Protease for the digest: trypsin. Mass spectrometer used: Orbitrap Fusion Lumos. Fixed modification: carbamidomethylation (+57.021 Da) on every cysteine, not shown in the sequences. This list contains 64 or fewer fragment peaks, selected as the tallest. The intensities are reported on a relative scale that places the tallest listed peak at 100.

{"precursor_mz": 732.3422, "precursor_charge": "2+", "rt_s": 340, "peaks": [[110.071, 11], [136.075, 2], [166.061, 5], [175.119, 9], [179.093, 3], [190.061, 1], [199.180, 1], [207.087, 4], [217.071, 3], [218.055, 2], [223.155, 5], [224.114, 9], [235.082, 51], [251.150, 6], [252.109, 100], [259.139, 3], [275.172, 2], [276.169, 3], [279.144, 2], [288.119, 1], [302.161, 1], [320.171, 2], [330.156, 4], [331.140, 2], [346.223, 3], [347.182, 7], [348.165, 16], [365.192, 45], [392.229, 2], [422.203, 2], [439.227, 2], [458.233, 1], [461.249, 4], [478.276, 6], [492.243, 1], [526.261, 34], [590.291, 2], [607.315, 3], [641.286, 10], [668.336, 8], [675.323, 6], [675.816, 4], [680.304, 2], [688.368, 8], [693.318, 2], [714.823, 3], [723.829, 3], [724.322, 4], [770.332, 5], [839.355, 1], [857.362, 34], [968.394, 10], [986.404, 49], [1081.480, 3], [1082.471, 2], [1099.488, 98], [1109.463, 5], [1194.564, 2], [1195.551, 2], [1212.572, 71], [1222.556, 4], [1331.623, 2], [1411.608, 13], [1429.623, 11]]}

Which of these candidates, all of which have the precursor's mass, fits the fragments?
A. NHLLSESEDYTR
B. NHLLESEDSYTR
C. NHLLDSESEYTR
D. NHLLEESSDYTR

Answer: B
b and y ions matched: 11 for A, 15 for B, 10 for C and 13 for D.

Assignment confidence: very high, 99%
Fragment annotation: b2 at 252.11 | y9 at 1099.49 | y10 at 1212.57 | b2-NH3 at 235.08 | y8 at 986.40 | b3 at 365.19 | y7 at 857.36 | y4 at 526.26 | b3-NH3 at 348.17 | imm H at 110.07 | y5 at 641.29 | y8-H2O at 968.39 | y1 at 175.12 | a2 at 224.11 | b3-H2O at 347.18 | y11^2 at 675.32 | b4 at 478.28 | internal HL at 251.15 | y6 at 770.33 | internal HL-CO at 223.16 | b4-NH3 at 461.25 | y2-NH3 at 259.14 | parent-NH3^2 at 723.83 | b5 at 607.32 | y9-H2O at 1081.48 | y2 at 276.17 | y10-H2O at 1194.56 | y9-NH3 at 1082.47 | y3 at 439.23 | y10-NH3 at 1195.55 | b5-NH3 at 590.29 | y11-H2O at 1331.62 | y3-NH3 at 422.20 | imm Y at 136.08 | y7-H2O at 839.36